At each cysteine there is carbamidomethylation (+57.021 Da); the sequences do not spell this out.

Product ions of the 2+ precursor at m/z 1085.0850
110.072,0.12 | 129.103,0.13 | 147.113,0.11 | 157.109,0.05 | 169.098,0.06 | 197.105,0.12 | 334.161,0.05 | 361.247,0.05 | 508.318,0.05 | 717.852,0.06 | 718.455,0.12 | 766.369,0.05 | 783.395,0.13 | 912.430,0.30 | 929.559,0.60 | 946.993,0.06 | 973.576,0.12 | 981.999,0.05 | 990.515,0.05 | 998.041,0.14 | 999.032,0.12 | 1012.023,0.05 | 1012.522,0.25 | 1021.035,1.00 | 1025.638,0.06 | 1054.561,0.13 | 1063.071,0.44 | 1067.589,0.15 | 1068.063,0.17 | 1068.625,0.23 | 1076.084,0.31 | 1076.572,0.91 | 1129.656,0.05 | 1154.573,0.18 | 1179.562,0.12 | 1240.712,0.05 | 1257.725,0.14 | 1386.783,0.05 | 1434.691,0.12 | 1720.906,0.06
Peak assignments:
y1 147.11
y3 361.25
y4 508.32
y6 718.46
y9 973.58
y10 1129.66
y11 1257.73
y12 1386.78
b7 783.40
b8 912.43
b18^2 1012.02
y1-H2O 129.10
y11-NH3 1240.71
y18-H2O^2 998.04
b2-NH3 197.11
b3-NH3 334.16
b7-NH3 766.37
b10-NH3 1179.56
b13-NH3 1434.69
b13-NH3^2 717.85
precursor-H2O^2 1076.08
precursor-NH3^2 1076.57
H immonium 110.07
Candidate: RGHVFGEEQRPGTPLFTIK
Certainty: 90%
Modified residues: none; Chemical formula: C98H153N29O27; Calculated monoisotopic mass: 2168.1491 Da; Mass error: +2.9 ppm; Matched intensity: 48%; Backbone bonds with an ion: 8 of 18; Source protein: Elongation factor 2 (cot-3, Q96X45); Residues: 752-770; Protein's organism: Neurospora crassa; Measured neutral mass: 2168.155 Da

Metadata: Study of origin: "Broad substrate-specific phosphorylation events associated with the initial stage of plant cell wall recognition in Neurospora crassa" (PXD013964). The specimen is from Neurospora crassa. Sample details: strain: FGSC 2489; genotype: wild type; medium: Vogel's salts, pre-grown on 2% sucrose; treatment: D-galacturonic acid + L-rhamnose; dose: 1 mM each; time: 2 minute. The peptides result from digestion with trypsin. Analysis was carried out on Q Exactive.